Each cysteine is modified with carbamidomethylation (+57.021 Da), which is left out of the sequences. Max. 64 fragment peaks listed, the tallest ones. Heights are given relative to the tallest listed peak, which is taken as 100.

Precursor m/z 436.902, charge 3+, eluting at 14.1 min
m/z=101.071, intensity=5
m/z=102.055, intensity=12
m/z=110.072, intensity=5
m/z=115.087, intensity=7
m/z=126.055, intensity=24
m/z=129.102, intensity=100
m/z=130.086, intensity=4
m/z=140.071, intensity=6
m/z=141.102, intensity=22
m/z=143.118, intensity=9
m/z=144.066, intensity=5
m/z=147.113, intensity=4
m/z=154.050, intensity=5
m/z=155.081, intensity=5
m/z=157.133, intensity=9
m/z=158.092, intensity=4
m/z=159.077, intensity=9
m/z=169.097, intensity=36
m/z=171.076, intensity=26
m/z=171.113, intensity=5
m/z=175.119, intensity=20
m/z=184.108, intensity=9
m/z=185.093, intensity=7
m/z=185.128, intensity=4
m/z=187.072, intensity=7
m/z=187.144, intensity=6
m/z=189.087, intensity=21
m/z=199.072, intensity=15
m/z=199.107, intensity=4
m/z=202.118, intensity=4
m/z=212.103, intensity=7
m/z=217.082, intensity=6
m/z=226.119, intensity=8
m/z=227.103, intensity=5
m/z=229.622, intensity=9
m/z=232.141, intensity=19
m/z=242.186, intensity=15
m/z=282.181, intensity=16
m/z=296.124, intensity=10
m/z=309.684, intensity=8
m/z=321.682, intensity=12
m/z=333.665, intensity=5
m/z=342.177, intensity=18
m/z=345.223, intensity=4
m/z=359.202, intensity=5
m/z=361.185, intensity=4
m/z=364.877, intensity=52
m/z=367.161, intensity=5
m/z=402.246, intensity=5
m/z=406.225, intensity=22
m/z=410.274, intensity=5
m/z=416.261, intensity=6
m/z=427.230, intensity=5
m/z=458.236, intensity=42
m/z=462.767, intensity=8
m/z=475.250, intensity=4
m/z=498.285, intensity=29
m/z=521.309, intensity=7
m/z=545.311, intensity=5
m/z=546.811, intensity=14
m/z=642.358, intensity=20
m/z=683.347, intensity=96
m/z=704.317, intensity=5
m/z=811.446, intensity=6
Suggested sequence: ESPALKPQPEGR
How sure: high, 99%
Molecular formula: C56H93N17O19
Theoretical neutral mass: 1307.6834 Da
Intensity explained: 64%
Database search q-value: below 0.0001
Source protein: Conserved domain protein (MXAN_5724, Q1D0G1)
Position in protein: 38-49
Precursor neutral mass: 1307.684 Da
Ion assignments:
imm Q 101.07
a1 102.06
int. PA-CO 141.10
int. AL-CO 157.13
y1-NH3 158.09
int. EG-CO 159.08
int. PA 169.10
y1 175.12
int. SP 185.09
int. AL 185.13
int. EG 187.07
a2 189.09
b2-H2O 199.07
int. PE-CO 199.11
b2 217.08
int. PQ 226.12
int. PE 227.10
y4++ 229.62
y2 232.14
int. LK 242.19
int. PAL 282.18
b3-H2O 296.12
y6-NH3++ 333.67
y6++ 342.18
y3 361.19
y10+++ 364.88
b4-H2O 367.16
y7++ 406.23
int. PALK 410.27
y4 458.24
y8++ 462.77
y9++ 498.29
y10++ 546.81
y6 683.35
y7 811.45

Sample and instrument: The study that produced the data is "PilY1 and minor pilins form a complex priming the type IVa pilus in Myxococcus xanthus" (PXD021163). Derived from Myxococcus xanthus DK 1622. Sample conditions: strain: DK1622 derivative. The proteins underwent trypsin digestion. Which instrument? Q Exactive.